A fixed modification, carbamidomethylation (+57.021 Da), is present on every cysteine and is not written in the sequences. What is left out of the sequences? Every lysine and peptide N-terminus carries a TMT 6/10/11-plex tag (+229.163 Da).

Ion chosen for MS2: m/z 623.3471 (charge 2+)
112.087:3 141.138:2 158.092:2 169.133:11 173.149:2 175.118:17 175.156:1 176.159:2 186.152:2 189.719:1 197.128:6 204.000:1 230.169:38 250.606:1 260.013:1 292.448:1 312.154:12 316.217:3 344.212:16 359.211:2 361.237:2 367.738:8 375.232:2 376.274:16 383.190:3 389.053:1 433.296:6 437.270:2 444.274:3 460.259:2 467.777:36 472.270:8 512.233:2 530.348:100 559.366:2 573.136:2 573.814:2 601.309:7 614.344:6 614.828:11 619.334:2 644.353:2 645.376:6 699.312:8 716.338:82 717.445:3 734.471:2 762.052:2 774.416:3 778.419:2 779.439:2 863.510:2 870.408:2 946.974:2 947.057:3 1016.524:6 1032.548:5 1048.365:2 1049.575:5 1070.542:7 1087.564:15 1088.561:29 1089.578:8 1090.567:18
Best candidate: NQEDPGK
Certainty: confident
Modified residues: only the fixed ones; Formula: C47[13C]8H90N12[15N]2O18; Bond coverage: 6 of 6; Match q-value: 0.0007; Protein: Calcium-dependent protein kinase (CHLRE_13g571700v5, A8HSJ3); Precursor neutral mass: 1244.680 Da; Order not fixed by the main ion series: none
Annotation:
230.17	intact tag
316.22	a1
344.21	b1
376.27	y1
433.30	y2
444.27	a2
472.27	b2
530.35	y3
601.31	b3
614.83	precursor-NH3++
645.38	y4
699.31	b4-NH3
716.34	b4
774.42	y5
870.41	b6

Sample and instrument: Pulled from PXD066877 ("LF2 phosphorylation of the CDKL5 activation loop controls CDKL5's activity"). Species sampled: Chlamydomonas reinhardtii. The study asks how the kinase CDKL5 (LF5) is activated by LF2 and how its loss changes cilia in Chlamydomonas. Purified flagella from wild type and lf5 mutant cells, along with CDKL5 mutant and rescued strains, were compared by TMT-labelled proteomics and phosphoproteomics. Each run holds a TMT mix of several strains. Conditions of this sample: method: TMT 6-plex, Q Exactive Plus. Enzymatic digestion was performed using trypsin. The spectra were recorded with HCD fragmentation.